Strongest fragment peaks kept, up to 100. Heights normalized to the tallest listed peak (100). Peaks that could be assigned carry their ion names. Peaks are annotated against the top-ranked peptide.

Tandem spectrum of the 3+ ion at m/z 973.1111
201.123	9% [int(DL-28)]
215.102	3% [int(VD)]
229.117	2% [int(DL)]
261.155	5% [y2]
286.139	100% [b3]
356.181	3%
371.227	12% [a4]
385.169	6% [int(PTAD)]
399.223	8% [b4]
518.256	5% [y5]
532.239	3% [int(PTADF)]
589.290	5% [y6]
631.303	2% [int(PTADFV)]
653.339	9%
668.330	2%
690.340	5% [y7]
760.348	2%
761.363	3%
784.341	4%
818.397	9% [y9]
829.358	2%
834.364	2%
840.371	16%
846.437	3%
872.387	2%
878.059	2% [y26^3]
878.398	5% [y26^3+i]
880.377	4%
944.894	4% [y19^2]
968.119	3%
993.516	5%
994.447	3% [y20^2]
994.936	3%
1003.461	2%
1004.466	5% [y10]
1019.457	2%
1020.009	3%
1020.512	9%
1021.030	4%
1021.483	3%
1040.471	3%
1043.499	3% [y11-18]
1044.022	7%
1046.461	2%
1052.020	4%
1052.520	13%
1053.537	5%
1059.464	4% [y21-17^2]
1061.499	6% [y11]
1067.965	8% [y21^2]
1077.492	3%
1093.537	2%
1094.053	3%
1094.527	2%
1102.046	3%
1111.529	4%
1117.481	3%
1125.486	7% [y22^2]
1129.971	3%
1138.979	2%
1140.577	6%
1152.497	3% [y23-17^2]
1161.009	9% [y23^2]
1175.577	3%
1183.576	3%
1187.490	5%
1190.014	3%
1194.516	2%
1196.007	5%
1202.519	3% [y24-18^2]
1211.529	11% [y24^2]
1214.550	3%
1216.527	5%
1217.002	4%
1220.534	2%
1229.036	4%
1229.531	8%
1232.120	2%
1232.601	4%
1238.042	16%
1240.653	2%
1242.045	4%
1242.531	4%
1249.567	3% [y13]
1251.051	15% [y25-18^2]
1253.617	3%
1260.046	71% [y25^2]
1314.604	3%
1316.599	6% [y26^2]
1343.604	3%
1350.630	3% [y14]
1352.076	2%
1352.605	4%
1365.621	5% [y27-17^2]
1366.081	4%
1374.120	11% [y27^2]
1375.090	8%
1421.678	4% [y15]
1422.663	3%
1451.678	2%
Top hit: AVDLPTADFVENSVATSTGWGATAGAENK plus a calcium ion in place of two protons (+37.947 Da), site not determined (confidence 90%)
Protein match: Peptidase S1 domain-containing protein (100114610, A0A7M7IQW6) | Protein positions: 140-168 | Protein's organism: Nasonia vitripennis | Measured neutral mass: 2916.311 Da

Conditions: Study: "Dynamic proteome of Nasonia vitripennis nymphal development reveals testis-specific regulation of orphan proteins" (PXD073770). Taxon: Nasonia vitripennis. Proteomic profiling of heads, legs and testes of Nasonia vitripennis males across four successive pupal stages (white, red-eyed white, bicolor, black nymph), with a focus on testis differentiation. Each tissue and stage was sampled as three independent pools of 64 wasps. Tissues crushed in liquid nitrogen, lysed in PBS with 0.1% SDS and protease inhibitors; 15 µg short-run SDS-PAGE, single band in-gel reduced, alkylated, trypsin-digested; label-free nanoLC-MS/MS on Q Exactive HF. Digestion enzyme: trypsin. Data were collected on Q Exactive HF.